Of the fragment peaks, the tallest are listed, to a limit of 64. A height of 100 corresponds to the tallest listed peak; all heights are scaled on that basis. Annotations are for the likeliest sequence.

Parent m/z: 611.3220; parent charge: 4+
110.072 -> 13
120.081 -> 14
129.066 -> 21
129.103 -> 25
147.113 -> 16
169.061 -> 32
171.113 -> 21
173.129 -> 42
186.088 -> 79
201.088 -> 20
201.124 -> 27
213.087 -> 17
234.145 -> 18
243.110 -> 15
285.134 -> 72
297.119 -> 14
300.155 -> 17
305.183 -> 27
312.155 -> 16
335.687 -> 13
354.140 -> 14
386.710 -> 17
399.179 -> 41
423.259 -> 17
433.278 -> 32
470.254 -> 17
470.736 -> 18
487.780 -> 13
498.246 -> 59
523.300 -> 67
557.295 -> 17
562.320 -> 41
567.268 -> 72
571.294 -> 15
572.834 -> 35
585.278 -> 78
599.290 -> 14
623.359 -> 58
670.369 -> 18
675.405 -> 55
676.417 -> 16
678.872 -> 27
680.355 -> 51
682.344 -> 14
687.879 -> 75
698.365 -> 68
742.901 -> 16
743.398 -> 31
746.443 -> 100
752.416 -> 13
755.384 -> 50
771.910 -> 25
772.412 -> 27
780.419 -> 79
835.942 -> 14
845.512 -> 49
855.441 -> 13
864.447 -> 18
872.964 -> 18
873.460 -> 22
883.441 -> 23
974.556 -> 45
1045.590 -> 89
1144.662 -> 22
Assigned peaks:
147.113,y1 +K
234.145,y2 +S
305.183,y3 +A
433.278,y4 +K
562.320,y5 +E
675.405,y6 +L
746.443,y7 +A
845.512,y8 +V
423.259,y8²⁺
974.556,y9 +E
487.780,y9²⁺
1045.590,y10 +A
523.300,y10²⁺
1144.662,y11 +V
572.834,y11²⁺
623.359,y12²⁺ +T
687.879,y13²⁺ +E
780.419,y15²⁺ +GQ
872.964,y17²⁺ +GQ
285.134,b2 +FH
399.179,b3 +N
498.246,b4 +V
585.278,b5 +S
698.365,b6 +L
755.384,b7 +G
883.441,b8 +Q
470.736,b9²⁺ +G
599.290,b11²⁺ +QE
129.103,y1-H2O
678.872,y13-H2O²⁺
742.901,y14-H2O²⁺
743.398,y14-NH3²⁺
771.910,y15-NH3²⁺
835.942,y16-NH3²⁺
864.447,y17-NH3²⁺
567.268,b5-H2O
680.355,b6-H2O
470.254,a4
670.369,a6
171.113,int. LG
173.129,int. SL-CO
186.088,int. GQ
201.088,int. AE
201.124,int. SL
243.110,int. GQG
300.155,int. VAE
110.072,Imm-H
120.081,Imm-F
772.412,y15-NH3²⁺+i
873.460,y17²⁺+i
Top hit: FHNVSLGQGQETVAEVALEKASK
Conf.: very high
PTMs: none
Precursor mass error: +1.6 ppm
Observed mass: 2441.259 Da
Order taken from the database: F1-H2

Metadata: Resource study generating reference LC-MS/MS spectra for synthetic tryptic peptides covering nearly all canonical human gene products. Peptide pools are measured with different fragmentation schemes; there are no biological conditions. Sample details: run type: standard. Peptides were fragmented with HCD. Origin: chemical peptide synthesis.